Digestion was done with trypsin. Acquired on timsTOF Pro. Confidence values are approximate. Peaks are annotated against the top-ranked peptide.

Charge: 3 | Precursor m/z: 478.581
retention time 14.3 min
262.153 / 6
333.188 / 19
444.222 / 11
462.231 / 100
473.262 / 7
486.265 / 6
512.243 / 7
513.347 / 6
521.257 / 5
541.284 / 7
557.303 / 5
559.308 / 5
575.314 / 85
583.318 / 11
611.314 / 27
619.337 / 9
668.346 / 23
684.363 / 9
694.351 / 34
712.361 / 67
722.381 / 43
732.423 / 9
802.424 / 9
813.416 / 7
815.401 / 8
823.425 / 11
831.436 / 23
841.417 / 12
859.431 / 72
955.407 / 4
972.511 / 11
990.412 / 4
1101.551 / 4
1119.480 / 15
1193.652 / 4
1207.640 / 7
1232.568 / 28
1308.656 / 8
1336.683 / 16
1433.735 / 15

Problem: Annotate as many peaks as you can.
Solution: {"y2+ +SR": 262.153, "y3+ +A": 333.188, "y4+ +E": 462.231, "y5+ +L": 575.314, "y6+ +F": 722.381, "y7+ +T": 823.425, "y10+ +REV": 1207.640, "y11+ +E": 1336.683, "b4+": 512.243, "b5+ +V": 611.314, "b6+ +T": 712.361, "b7+ +F": 859.431, "b8+ +L": 972.511, "b9+ +E": 1101.551, "y4-H2O+": 444.222, "y5-H2O+": 557.303, "b6-H2O+": 694.351, "b7-H2O+": 841.417, "a5+": 583.318, "a6+": 684.363, "a7+": 831.436, "precursor+": 1433.735, "internal REVT": 486.265}

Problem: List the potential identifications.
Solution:
1. PEREVTFLEASR, probability 99%

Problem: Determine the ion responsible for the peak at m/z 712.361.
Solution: The ion at m/z 712.361 is b6+, corresponding to the first 6 residues (PEREVT), charge 1+.